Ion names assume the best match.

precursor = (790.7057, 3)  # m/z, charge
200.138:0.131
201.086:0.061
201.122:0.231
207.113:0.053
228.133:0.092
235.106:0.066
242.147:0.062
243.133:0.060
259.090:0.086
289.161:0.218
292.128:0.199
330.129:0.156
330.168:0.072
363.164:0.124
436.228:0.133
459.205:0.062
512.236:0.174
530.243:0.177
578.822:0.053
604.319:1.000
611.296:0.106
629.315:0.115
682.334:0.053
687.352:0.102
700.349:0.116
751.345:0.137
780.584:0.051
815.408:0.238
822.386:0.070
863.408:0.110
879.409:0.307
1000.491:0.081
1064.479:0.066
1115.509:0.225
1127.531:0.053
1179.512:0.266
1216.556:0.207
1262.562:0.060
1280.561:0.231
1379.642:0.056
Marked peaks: 289.161 is y3 +GGR, 436.228 is y4 +F, 604.319 is y6 +PA, 751.345 is y7 +M(ox), 822.386 is y8 +A, 879.409 is y9 +G, 1064.479 is y11 +GQ, 1179.512 is y12 +N(deam), 1280.561 is y13 +T, 1379.642 is y14 +V, 201.122 is b2 +SL, 330.168 is b3 +E, 459.205 is b4 +E, 530.243 is b5 +A, 629.315 is b6 +V, 700.349 is b7 +A, 863.408 is b8 +Y, 687.352 is y7-CH4SO, 815.408 is y9-CH4SO, 1000.491 is y11-CH4SO, 1115.509 is y12-CH4SO, 1216.556 is y13-CH4SO, 1262.562 is y13-H2O, 512.236 is b5-H2O, 611.296 is b6-H2O, 682.334 is b7-H2O, 200.138 is int. QV-CO, 201.086 is int. EA, 207.113 is int. AY-CO, 228.133 is int. QV, 235.106 is int. AY, 242.147 is int. AVA, 243.133 is int. LE, 259.090 is int. EE, 292.128 is int. YQ, 330.129 is int. EEA, 363.164 is int. AYQ
Proposed peptides:
#1 SLEEAVAYQVTN(deam)GQGAM(ox)PAFGGR [0.99]
Modifications: deamidation on N12 and oxidation on M17
Elemental formula: C101H156N28O36S
Monoisotopic mass: 2369.0958 Da
Error: -0.2 ppm
Cleavages seen: 17 of 22
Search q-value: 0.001
Source protein: Cytochrome c6 (petJ, O30881)
Protein positions: 73-95
Precursor neutral mass: 2369.095 Da
Stretches of unproven order: S1-L2, G13-Q14, P18-A19, G21-R23

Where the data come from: The study's record names Synechococcus sp. and Picosynechococcus sp. PCC 7002. Sample details: strain: PCC 7002; material: cells; medium: A+ medium, 37 °C, continuous light; treatment: biotin-phenol 2.5 mM 30 min then H2O2 10 mM 1 min (APEX2 labelling); extract: streptavidin enrichment of biotinylated proteins, on-bead trypsin digest. The enzyme used for digestion was trypsin. These spectra were measured on Q Exactive HF-X. Multiply charged fragments may be listed at their singly charged m/z, since the data were charge-deconvoluted.